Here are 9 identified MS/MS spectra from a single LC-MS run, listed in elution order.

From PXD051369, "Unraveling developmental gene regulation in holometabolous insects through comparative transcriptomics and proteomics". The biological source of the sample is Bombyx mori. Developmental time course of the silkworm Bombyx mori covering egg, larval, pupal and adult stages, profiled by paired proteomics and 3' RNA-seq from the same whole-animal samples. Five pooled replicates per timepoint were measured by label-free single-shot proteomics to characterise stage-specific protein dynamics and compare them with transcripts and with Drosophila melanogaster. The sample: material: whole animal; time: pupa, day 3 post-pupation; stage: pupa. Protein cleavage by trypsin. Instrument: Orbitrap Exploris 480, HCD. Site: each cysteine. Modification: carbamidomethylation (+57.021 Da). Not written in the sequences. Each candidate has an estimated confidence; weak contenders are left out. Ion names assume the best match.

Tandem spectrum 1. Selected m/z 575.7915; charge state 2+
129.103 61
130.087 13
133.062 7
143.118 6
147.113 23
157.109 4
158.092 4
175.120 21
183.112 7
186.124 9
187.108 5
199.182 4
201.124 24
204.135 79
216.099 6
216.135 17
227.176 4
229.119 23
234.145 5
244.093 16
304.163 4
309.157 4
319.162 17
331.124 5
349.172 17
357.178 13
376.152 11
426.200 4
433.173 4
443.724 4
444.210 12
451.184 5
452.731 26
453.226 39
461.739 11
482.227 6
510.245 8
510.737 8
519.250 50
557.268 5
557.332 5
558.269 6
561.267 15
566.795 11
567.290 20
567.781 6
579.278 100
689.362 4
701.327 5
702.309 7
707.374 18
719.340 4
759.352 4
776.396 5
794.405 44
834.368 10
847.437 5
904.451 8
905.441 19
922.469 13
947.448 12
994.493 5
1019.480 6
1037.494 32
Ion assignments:
  129.10 y1-H2O
  130.09 y1-NH3
  147.11 y1
  186.12 y2-H2O
  187.11 y2-NH3
  201.12 a2
  204.14 y2
  216.10 int. QS
  216.14 int. SK
  229.12 b2
  244.09 int. DQ
  319.16 y3
  331.12 int. DQS
  357.18 b3
  376.15 int. PYD
  426.20 b4-H2O
  433.17 int. PYDG
  444.21 b4
  452.73 y8-H2O 2+
  453.23 y8-NH3 2+
  461.74 y8 2+
  482.23 y4
  510.25 y9-H2O 2+
  510.74 y9-NH3 2+
  519.25 y9 2+
  561.27 y5-H2O
  579.28 y5
  689.36 y6-H2O
  707.37 y6
  776.40 y7-H2O
  794.41 y7
  904.45 y8-H2O
  905.44 y8-NH3
  922.47 y8
  947.45 b8
  1019.48 y9-H2O
  1037.49 y9
Assignment: IDQSKPYDGK
Confidence: firm, 99%
Modifications: none | Molecular formula: C50H79N13O18 | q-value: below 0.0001

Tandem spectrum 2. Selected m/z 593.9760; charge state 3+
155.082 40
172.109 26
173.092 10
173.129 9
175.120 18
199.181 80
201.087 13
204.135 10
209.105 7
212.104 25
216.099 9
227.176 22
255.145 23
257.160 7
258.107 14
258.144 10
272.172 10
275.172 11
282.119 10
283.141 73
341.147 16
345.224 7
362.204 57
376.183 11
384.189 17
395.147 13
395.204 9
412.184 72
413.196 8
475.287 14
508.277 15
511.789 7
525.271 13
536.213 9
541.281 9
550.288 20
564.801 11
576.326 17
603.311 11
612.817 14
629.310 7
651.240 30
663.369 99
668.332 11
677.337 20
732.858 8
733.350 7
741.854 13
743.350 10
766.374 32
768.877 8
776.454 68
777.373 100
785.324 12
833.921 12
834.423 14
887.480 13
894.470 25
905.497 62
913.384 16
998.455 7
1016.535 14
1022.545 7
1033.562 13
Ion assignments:
  175.12 y1
  199.18 a2
  227.18 b2
  345.22 y3
  511.79 y8 2+
  603.31 y5
  612.82 y10 2+
  668.33 y11-H2O 2+
  677.34 y11 2+
  732.86 y12-H2O 2+
  733.35 y12-NH3 2+
  741.85 y12 2+
  766.37 y6
  777.37 y13 2+
  833.92 y14 2+
  834.42 y14 2+ isotope
  894.47 y7
Assignment: LIAEESDKKYEEVAR
Confidence: firm, 99%
Modifications: none | Molecular formula: C77H126N20O28 | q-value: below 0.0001
Another precursor seems to contribute: SGHLYANADSIDDNCK (3+, m/z 593.93): b3 282.12, b4 395.20, y4 536.21, b6 629.31, y5 651.24, b7 743.35

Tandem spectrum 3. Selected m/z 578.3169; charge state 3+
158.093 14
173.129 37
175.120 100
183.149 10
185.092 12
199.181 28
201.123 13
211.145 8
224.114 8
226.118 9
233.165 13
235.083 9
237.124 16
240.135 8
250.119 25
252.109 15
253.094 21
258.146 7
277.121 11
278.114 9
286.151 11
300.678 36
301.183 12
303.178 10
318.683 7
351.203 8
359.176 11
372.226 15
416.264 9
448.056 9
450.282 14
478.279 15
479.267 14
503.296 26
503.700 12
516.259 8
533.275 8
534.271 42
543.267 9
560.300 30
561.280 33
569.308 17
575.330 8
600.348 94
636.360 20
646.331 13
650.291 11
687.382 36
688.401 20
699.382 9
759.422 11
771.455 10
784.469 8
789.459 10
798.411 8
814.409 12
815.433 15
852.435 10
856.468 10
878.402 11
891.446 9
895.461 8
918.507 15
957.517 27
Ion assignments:
  158.09 y1-NH3
  173.13 int. SI-CO
  175.12 y1
  183.15 int. PI-CO
  185.09 int. SP
  199.18 a2
  201.12 int. SI
  211.15 int. PI
  224.11 int. NH-CO
  252.11 int. NH
  286.15 y2-NH3
  300.68 y5 2+
  303.18 y2
  416.26 y3
  450.28 a4
  478.28 b4
  503.30 y4
  575.33 b5
  600.35 y5
  687.38 y6
  771.46 b7-H2O
  789.46 b7
  798.41 y7-NH3
  815.43 y7
  918.51 b8
Assignment: IINHPITEQSPSIQR
Confidence: firm, 99%
Modifications: none | Molecular formula: C75H125N23O24 | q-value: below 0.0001

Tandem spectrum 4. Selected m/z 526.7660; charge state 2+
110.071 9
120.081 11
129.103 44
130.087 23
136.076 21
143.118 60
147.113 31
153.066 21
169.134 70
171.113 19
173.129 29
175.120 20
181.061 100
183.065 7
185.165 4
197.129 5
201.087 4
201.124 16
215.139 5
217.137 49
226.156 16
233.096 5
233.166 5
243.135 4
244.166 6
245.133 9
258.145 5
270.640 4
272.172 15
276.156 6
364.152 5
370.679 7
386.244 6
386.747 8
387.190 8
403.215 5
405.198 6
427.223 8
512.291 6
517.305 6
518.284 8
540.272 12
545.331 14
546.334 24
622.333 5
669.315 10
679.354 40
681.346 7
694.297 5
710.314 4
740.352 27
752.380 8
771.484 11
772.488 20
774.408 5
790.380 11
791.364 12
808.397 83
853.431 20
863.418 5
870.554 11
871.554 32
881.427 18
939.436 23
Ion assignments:
  136.08 imm Y
  175.12 y1
  217.14 a2
  245.13 b2
  622.33 y5
  679.35 y6
  790.38 y7-H2O
  791.36 y7-NH3
  808.40 y7
  939.44 y8
Assignment: LMEGGNYIR
Confidence: firm, 99%
Modifications: none | Molecular formula: C45H73N13O14S | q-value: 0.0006

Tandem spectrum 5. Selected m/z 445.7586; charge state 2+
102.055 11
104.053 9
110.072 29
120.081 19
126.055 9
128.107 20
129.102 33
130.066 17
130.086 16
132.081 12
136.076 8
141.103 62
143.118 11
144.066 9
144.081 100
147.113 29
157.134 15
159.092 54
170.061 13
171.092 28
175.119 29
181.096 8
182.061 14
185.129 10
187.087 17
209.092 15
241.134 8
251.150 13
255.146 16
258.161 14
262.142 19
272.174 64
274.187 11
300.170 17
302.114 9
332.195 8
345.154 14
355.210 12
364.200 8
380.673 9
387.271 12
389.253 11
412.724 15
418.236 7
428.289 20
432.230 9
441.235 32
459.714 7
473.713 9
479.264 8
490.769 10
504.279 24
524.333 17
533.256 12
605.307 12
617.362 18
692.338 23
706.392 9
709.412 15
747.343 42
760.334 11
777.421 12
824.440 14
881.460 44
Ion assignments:
  120.08 imm F
  129.10 y1-H2O
  130.09 y1-NH3
  147.11 y1
  157.13 a2
  185.13 b2
  332.20 y3
  479.26 y4
  706.39 y6
  777.42 y7
Assignment: LANLFGQK
Confidence: good, 90%
Modifications: none | Molecular formula: C41H67N11O11 | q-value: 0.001

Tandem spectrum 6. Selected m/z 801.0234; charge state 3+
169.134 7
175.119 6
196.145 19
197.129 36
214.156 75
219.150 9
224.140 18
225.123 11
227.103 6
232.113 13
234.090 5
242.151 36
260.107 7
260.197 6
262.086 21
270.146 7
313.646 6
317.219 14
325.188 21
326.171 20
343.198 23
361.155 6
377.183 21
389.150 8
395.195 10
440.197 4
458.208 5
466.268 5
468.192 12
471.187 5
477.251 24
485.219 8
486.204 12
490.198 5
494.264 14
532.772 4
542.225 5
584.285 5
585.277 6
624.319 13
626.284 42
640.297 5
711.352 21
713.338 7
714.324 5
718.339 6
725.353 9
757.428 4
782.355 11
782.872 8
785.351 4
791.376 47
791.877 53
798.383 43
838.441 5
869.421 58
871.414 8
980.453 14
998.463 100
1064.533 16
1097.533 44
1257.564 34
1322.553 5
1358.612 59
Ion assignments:
  175.12 y1
  219.15 a2
  313.65 y5 2+
  532.77 y9 2+
  626.28 y5
  725.35 y6
  785.35 y13 2+
  838.44 y7
  1064.53 y9
Assignment: VFDDQNLTCEDPEIVPHCGR
Confidence: good, 90%
Modifications: only the fixed ones | Molecular formula: C100H153N29O36S2 | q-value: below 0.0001
Another precursor seems to contribute: QLTCVEASSFCGLK (2+, m/z 800.38): b2 242.15, y2 260.20, y3 317.22, b3 343.20, y4 477.25, y5 624.32, y6 711.35, y7 798.38, y8 869.42, y9 998.46, y10 1097.53, y11 1257.56, y12 1358.61

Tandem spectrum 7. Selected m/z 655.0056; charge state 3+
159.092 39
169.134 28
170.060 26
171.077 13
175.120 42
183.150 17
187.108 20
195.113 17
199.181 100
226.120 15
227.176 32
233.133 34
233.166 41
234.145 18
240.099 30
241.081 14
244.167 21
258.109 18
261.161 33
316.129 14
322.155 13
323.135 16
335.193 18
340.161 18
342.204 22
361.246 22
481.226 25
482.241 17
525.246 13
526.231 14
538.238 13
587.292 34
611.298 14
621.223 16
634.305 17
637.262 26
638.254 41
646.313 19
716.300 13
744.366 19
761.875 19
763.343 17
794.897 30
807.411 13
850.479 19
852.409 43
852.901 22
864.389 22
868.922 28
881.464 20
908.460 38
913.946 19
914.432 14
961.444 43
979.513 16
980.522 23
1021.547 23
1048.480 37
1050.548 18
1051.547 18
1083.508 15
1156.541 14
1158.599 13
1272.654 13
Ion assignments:
  159.09 y3-H2O 2+
  199.18 a2
  227.18 b2
  234.15 y2
  335.19 y3
  342.20 b3
  761.88 y13 2+
  807.41 y7
  868.92 y15 2+
  908.46 y8
  1021.55 y9
  1158.60 y10
  1272.65 y11
Assignment: LLDVSYNHITTLEETSK
Confidence: firm, 99%
Modifications: none | Molecular formula: C86H139N21O31 | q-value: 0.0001

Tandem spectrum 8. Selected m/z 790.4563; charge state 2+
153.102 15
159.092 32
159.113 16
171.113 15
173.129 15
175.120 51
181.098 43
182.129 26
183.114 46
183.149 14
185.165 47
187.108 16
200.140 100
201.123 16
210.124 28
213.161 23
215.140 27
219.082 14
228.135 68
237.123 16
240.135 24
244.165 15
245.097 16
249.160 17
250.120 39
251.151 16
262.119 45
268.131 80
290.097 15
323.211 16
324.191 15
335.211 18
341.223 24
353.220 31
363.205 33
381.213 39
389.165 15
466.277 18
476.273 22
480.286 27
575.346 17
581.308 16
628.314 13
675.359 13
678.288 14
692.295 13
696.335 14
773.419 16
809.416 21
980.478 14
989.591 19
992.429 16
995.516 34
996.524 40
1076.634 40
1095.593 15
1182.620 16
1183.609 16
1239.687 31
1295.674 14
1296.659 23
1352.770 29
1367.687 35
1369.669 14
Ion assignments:
  200.14 a2
  210.12 b2-H2O
  228.14 b2
  323.21 b3-H2O
  324.19 b3-NH3
  341.22 b3
  476.27 y4
  575.35 y5
  773.42 b7-H2O
  989.59 y9
  1076.63 y10
  1239.69 y11
  1352.77 y12
Assignment: QVLYSSLTLVETVK
Confidence: good, 90%
Modifications: none | Molecular formula: C72H122N16O23 | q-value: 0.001

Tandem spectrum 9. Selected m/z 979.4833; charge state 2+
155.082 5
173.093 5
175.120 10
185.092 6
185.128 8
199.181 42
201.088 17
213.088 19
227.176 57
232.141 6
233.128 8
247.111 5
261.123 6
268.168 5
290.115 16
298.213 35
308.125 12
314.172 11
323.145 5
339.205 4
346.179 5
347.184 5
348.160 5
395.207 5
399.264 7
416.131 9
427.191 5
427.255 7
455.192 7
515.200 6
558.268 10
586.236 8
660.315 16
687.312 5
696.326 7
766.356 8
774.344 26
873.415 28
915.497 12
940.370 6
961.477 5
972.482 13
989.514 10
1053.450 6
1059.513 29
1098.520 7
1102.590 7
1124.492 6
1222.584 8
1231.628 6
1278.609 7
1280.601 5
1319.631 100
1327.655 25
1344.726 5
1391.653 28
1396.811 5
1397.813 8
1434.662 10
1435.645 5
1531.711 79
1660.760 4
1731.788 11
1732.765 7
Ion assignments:
  173.09 int. AE-CO
  175.12 y1
  185.09 int. PD-CO
  185.13 int. LA
  199.18 a2
  201.09 int. AE
  213.09 int. PD
  227.18 b2
  232.14 y2
  233.13 int. PY-CO
  261.12 int. PY
  298.21 b3
  314.17 int. LAE
  395.21 y3
  399.26 a4
  427.26 b4
  558.27 y4
  660.32 y11 2+
  687.31 y5
  766.36 y13 2+
  774.34 y6
  873.42 y7
  972.48 y8
  1059.51 y9
  1222.58 y10
  1319.63 y11
  1434.66 y12
  1531.71 y13
  1660.76 y14
  1731.79 y15
Assignment: LLAEPDPYSVVSEYYGR
Confidence: firm, 99%
Modifications: none | Molecular formula: C90H132N20O29 | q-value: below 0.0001
Another precursor seems to contribute: GSYFLPGLALTDNSNDM(+15.99)K (2+, m/z 979.97): b3 308.13, b4 455.19, y8 940.37, y9 1053.45, y10 1124.49, y13 1391.65